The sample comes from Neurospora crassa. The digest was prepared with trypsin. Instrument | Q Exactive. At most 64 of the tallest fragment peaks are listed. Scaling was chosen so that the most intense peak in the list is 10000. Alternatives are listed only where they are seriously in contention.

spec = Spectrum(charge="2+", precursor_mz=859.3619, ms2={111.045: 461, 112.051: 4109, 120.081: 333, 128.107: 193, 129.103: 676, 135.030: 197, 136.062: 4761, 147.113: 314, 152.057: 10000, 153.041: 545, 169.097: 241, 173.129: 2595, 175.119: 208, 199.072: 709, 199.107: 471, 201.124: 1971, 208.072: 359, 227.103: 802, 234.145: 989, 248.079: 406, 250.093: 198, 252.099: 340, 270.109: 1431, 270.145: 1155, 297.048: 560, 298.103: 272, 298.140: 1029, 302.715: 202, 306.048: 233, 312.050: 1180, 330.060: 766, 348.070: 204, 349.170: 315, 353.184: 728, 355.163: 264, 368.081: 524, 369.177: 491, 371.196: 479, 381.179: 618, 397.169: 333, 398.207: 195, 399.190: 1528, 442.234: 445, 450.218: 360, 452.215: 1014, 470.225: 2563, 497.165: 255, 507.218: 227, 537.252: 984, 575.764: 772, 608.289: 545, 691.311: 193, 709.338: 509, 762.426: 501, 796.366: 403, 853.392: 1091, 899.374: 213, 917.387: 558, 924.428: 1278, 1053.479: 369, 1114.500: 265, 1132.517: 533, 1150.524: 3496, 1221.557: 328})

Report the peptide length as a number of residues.
17 residues in total.

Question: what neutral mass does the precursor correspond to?
The m/z less the proton mass (1.00728), all multiplied by 2, is 1716.709 Da.

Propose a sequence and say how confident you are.
TVS[Phospho]EAPEAGSTASTDSK
Estimated confidence: high

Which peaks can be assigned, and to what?
y12 1150.524, a2 173.129, b5-H3PO4 470.225, b2 201.124, b4-H3PO4 399.190, y10 924.428, b3-H3PO4 270.145, y9 853.392, int. EAP 298.140, y2 234.145, y5 537.252, y12++ 575.764, y1-H2O 129.103, y6 608.289, y12-H2O 1132.517, y7 709.338, int. APEA 369.177, y8 796.366, y11 1053.479, y4 450.218, y13 1221.557, y3 349.170, y1 147.113, int. PEAG 355.163, b4 497.165

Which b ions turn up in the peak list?
b2 and b4.

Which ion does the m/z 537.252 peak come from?
What appears at m/z 537.252 is y5, namely the last 5 residues (STDSK), charge 1+.